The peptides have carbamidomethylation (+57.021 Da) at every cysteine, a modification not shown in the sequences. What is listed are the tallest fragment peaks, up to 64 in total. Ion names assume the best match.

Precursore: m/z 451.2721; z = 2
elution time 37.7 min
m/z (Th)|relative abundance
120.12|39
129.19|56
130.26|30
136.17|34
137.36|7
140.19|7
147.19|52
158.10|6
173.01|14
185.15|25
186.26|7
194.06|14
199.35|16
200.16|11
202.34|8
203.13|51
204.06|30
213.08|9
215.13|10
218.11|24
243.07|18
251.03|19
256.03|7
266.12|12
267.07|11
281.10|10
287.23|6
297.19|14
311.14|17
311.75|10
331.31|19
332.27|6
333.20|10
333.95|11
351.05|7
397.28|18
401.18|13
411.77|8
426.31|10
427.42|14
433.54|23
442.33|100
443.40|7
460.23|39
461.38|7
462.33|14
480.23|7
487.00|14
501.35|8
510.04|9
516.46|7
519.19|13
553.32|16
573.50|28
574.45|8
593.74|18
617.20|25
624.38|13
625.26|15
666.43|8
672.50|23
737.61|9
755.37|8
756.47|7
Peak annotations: y1 = 147.19; y2 = 218.11; y3 = 331.31; y4 = 460.23; y5 = 573.50; y5(2+) = 287.23; y6 = 672.50; y1-H2O = 129.19; b2-NH3 = 213.08; b3-H2O = 311.14; b5-H2O = 553.32; b6-H2O = 666.43; y4 M+1 = 461.38; y5 M+1 = 574.45
Ranking:
#1 QTVIELAK - 99%
PTMs: none
Calculated monoisotopic mass: 900.5280 Da
Matched intensity: 28%
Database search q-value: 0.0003
Source protein: Branched-chain-amino-acid aminotransferase (ilvE, A0A1P8QTZ3)
Protein's organism: Methylorubrum extorquens
Precursor neutral mass: 900.530 Da
Order not fixed by the main ion series: Q1-T2

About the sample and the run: Species sampled: Methylorubrum extorquens PA1. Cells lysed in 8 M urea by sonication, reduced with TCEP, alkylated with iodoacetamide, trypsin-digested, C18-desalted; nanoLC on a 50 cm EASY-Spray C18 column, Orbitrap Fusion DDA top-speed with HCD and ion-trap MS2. Conditions of this sample: strain: PA1; material: bacterial cells. The protease here was trypsin. Setup: Orbitrap Fusion, HCD. Fragment tolerance: 0.5 m/z.